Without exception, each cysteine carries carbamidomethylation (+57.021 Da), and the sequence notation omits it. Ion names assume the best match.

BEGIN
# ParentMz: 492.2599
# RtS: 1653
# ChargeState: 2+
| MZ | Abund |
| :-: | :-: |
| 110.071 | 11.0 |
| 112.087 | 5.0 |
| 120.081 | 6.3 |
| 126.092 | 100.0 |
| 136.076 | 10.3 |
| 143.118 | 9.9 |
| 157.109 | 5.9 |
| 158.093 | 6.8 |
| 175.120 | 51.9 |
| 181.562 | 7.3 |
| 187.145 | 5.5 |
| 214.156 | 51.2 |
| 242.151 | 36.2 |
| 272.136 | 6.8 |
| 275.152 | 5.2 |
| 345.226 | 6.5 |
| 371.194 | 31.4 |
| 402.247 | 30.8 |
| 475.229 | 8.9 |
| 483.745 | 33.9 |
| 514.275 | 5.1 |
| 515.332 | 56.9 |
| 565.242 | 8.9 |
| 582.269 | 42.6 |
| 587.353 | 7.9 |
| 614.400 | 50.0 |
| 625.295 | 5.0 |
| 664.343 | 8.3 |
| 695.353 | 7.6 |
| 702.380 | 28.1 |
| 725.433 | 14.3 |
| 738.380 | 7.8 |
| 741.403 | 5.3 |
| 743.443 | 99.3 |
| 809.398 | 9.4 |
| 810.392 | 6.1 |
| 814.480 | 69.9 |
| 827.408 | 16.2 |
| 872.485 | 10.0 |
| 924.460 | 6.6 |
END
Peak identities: y1 (175.12); y3 (402.25); y5 (664.34); y6 (827.41); b4 (582.27); b5 (695.35); b6 (809.40); y1-18 (157.11); y1-17 (158.09); y2-17 (272.14); b4-17 (565.24); parent-17(2+) (483.75); Imm-R-17 (112.09); Imm-F (120.08); Imm-Y (136.08)
Rank 1: RYFDINR
Confidence in the match: firm
Modified residues: none; Chemical formula: C44H66N14O12; Calculated mass: 982.4985 Da; Error: +6.9 ppm; Share of listed intensity explained: 28%; Backbone bonds with an ion: 5 of 6; Source protein: Importin beta SMX1 (SXM1, Q04175); Species: Saccharomyces cerevisiae; Residues whose order the peaks leave open: F3-D4

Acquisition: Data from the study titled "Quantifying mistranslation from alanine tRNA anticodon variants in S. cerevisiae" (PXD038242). The sample was obtained from Saccharomyces cerevisiae. Experimental condition: material: cells; medium: medium lacking leucine and uracil. The enzyme used for digestion was trypsin. Fragment spectra were generated by HCD and measured on Orbitrap Eclipse.